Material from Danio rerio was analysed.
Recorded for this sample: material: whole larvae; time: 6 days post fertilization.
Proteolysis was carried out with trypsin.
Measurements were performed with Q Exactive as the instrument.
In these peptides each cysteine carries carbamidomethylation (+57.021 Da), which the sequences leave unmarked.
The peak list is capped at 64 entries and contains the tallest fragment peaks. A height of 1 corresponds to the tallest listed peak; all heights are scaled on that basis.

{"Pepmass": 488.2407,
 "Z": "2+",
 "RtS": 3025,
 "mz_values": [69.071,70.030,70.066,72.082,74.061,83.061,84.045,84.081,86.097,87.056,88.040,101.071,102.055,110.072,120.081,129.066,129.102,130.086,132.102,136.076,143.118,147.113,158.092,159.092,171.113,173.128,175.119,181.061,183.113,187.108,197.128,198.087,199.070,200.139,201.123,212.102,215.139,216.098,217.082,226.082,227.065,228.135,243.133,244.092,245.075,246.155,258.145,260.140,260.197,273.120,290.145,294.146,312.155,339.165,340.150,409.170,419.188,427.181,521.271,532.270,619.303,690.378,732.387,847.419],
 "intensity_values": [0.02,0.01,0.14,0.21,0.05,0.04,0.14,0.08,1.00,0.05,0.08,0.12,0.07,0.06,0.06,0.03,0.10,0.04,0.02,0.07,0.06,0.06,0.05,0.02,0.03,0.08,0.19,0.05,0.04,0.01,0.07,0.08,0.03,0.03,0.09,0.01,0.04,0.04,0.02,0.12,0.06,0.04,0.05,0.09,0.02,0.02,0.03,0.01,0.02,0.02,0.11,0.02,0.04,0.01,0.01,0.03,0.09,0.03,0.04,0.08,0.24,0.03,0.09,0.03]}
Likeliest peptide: QDISLEDR
Match confidence: confident, 99%
Formula: C39H66N12O17
Monoisotopic mass: 974.4669 Da
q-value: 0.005
Protein's organism: Danio rerio
Peptide ends: one end was not made by the enzyme
Matched peaks: imm. E-18 at 84.045 | imm. L/I at 86.097 | imm. D at 88.040 | a1 at 101.071 | imm. E at 102.055 | y1-17 at 158.092 | internal IS-28 at 173.128 | y1 at 175.119 | internal IS-18 at 183.113 | internal IS at 201.123 | internal LE-28 at 215.139 | a2 at 216.098 | internal ED-28 at 217.082 | b2-18 at 226.082 | b2-17 at 227.065 | internal LE at 243.133 | b2 at 244.092 | internal ED at 245.075 | y2-17 at 273.120 | y2 at 290.145 | b3-18 at 339.165 | b3-17 at 340.150 | y3 at 419.188 | b4-17 at 427.181 | y4 at 532.270 | y5 at 619.303 | y6 at 732.387 | y7 at 847.419